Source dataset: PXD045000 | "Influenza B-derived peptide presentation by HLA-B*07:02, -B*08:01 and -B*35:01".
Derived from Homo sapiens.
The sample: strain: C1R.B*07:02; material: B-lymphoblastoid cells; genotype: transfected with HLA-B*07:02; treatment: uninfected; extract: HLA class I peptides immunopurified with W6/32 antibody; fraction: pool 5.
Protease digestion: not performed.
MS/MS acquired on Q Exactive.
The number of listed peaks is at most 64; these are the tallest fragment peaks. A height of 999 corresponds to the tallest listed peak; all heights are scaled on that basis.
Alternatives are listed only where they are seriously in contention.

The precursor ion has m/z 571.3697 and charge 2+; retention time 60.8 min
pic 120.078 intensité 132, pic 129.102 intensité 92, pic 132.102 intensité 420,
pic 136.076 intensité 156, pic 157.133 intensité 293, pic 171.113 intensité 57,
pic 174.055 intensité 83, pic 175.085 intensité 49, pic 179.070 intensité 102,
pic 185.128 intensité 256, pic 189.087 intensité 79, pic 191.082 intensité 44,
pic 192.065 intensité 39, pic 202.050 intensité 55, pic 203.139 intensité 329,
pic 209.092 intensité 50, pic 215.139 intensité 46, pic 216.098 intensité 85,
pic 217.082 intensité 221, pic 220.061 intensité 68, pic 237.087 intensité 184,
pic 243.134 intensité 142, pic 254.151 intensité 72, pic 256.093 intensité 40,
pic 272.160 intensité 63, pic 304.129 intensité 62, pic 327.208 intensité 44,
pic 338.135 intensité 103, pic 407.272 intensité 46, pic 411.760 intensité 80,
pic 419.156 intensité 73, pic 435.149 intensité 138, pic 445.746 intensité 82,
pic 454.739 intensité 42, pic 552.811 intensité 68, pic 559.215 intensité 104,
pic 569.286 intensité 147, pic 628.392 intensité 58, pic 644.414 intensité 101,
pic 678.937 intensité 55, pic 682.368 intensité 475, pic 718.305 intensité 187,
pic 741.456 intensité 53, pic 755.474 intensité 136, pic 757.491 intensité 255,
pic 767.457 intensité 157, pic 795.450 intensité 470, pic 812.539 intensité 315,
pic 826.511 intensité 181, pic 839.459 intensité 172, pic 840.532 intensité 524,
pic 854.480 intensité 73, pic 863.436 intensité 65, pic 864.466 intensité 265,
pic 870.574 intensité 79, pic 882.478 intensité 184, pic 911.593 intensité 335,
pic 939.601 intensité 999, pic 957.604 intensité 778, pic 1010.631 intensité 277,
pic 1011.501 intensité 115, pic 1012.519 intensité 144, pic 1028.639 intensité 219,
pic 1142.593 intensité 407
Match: LASLIRSVVAL
Match confidence: near certain, 99%
Lower-ranked matches: n/a
Chemical formula: C52H96N14O14
Monoisotopic mass: 1140.7230 Da
Share of listed intensity explained: 43%
Bond coverage: 9 of 10
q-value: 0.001
Neutral mass: 1140.725 Da
Order not shown by the fragments: R6-S7
Assignments: 132.102: y1+, 157.133: a2+, 171.113: int(VA), 185.128: b2+, 203.139: y2+, 254.151: b3-H2O+, 272.160: b3+, 411.760: b8-H2O++, 644.414: y6+, 741.456: b7+, 757.491: y7+, 840.532: b8+, 870.574: y8+, 939.601: b9+, 957.604: y9+, 1010.631: b10+, 1028.639: y10+